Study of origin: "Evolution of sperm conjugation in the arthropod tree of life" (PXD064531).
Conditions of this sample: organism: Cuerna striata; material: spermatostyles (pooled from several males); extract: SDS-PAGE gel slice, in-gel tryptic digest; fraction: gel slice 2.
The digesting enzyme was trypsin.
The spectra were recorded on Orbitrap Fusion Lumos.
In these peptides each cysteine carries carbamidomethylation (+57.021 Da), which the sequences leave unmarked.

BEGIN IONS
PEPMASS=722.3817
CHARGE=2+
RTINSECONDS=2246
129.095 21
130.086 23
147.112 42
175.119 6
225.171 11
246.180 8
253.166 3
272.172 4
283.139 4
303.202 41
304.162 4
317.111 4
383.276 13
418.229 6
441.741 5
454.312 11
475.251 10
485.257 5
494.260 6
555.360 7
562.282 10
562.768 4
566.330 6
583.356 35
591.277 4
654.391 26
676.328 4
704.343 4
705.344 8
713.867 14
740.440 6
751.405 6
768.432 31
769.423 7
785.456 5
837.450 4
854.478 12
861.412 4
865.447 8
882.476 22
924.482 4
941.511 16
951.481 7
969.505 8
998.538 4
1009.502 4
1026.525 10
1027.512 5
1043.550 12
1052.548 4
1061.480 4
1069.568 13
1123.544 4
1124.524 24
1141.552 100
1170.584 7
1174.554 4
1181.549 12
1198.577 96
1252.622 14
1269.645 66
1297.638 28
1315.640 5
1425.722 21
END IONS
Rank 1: RILAEANNSGDGVK
Confidence in the match: confident, 99%
Other possibilities: none
Modifications: none | Elemental formula: C59H102N20O22 | Precursor mass error: +0.8 ppm | Explained intensity: 82% | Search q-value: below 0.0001 | Measured neutral mass: 1442.749 Da | Residues the ladder does not order: R1-I2
What each peak is:
* 147.11 = y1+
* 246.18 = y2+
* 303.20 = y3+
* 418.23 = y4+
* 475.25 = y5+
* 562.28 = y6+
* 676.33 = y7+
* 861.41 = y9+
* 1061.48 = y11+
* 1174.55 = y12+
* 383.28 = b3+
* 454.31 = b4+
* 583.36 = b5+
* 654.39 = b6+
* 768.43 = b7+
* 882.48 = b8+
* 441.74 = b8++
* 969.51 = b9+
* 485.26 = b9++
* 1026.53 = b10+
* 1141.55 = b11+
* 1198.58 = b12+
* 1297.64 = b13+
* 130.09 = y1-NH3+
* 1269.65 = y13-H2O+
* 253.17 = b2-NH3+
* 566.33 = b5-NH3+
* 751.41 = b7-NH3+
* 865.45 = b8-NH3+
* 1009.50 = b10-NH3+
* 1123.54 = b11-H2O+
* 1124.52 = b11-NH3+
* 562.77 = b11-NH3++
* 1181.55 = b12-NH3+
* 591.28 = b12-NH3++
* 555.36 = a5+
* 740.44 = a7+
* 854.48 = a8+
* 941.51 = a9+
* 998.54 = a10+
* 1170.58 = a12+
* 713.87 = precursor-NH3++
* 317.11 = SGDG internal